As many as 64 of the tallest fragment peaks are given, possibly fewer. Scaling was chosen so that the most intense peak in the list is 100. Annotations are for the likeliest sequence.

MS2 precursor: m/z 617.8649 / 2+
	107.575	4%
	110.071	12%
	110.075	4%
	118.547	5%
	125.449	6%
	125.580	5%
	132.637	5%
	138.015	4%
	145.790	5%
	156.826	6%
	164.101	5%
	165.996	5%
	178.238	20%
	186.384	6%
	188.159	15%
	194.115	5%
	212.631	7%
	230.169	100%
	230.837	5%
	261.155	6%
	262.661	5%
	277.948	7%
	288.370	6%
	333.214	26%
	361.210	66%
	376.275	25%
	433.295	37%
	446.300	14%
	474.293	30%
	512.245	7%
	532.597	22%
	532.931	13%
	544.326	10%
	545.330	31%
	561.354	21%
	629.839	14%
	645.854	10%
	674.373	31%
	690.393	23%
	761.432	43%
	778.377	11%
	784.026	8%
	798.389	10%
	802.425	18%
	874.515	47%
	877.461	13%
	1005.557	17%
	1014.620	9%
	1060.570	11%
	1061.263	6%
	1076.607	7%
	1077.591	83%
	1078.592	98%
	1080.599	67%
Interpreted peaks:
376.275	y1
433.295	y2
561.354	y3
690.393	y4
761.432	y5
874.515	y6
361.210	b1
474.293	b2
545.330	b3
674.373	b4
802.425	b5
544.326	y3-NH3
333.214	a1
446.300	a2
230.169	whole tag
Peptide call: (tmt)-MLAEQGK(tmt) (prob. 0.99)
Mods: a TMT 6/10/11-plex tag on the N-terminus and a TMT 6/10/11-plex tag on K7
Chemical formula: C48[13C]8H97N11[15N]2O15S
Monoisotopic mass: 1233.7157 Da
Share of listed intensity explained: 48%
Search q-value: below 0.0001
Organism: Felis catus

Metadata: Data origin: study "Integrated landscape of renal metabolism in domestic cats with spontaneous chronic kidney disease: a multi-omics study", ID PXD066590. The sample was prepared from Felis catus. The sample: material: kidney medulla. Digestion: trypsin. Measurements were performed with Orbitrap Fusion Lumos as the instrument.